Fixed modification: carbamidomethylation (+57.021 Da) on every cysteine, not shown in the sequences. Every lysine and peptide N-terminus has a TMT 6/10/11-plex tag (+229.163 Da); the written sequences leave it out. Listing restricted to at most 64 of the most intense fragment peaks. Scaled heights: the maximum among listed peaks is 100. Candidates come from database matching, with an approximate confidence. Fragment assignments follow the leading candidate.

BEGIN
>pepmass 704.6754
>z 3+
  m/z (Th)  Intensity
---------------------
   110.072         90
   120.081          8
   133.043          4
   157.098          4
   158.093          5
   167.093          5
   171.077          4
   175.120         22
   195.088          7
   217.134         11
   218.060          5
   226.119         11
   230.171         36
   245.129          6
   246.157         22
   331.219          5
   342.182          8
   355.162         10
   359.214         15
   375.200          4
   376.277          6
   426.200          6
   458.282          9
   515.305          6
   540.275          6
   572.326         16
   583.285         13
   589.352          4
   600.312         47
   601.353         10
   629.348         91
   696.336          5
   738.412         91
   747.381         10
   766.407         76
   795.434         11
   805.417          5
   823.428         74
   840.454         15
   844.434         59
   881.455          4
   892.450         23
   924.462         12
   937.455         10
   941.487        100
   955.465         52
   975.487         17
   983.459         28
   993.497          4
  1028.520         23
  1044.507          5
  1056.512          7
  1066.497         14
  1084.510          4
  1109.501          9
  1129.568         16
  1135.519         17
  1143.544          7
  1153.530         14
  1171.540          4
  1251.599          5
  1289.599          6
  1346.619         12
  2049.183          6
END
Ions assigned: y1 at 175.120, y2 at 246.157, y3 at 375.200, y5 at 600.312, y6 at 747.381, y7 at 844.434, y8 at 941.487, y9 at 1028.520, y10 at 1129.568, y11 at 1289.599, y12 at 1346.619, b1 at 359.214, b2 at 458.282, b3 at 515.305, b4 at 572.326, b5 at 629.348, b6 at 766.407, b7 at 823.428, b8 at 983.459, b9 at 1084.510, b10 at 1171.540, y1-17 at 158.093, y5-17 at 583.285, y8-17 at 924.462, b7-18 at 805.417, b9-18 at 1066.497, b10-18 at 1153.530, a1 at 331.219, a5 at 601.353, a6 at 738.412, a7 at 795.434, a8 at 955.465, a10 at 1143.544, precursor^2 at 1056.512, int. VG at 157.098, int. GH-28 at 167.093, int. GH at 195.088, int. PF-28 at 217.134, int. GC at 218.060, int. PQ at 226.119, int. PF at 245.129, int. PPF at 342.182, int. PQE at 355.162, int. PQEA at 426.200, int. PPFPQE at 696.336, imm(H) at 110.072, imm(F) at 120.081, imm(C(cam)) at 133.043, whole tag at 230.171
Proposed peptides:
1. EVGGGHGCTSPPFPQEAR: near certain, 99%
Mods: only the fixed ones | Backbone bonds with an ion: 16 of 17 | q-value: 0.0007 | Species: Homo sapiens | Observed mass: 2111.004 Da | Residues the ladder does not order: P14-Q15

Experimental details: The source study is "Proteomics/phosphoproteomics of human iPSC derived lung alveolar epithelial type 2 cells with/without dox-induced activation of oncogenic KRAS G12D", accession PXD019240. This sample is of Homo sapiens origin. Sample details: strain: iPSC line with NKX2-1 GFP and SFTPC tdTomato reporters; material: iPSC-derived alveolar epithelial type 2 cells; genotype: doxycycline-inducible KRAS G12D in AAVS1; extract: whole proteome; tmt mix: doxycycline vs vehicle. Enzyme: trypsin. The instrument was Q Exactive HF-X. The software merged each recognised isotope cluster into one peak at charge 1.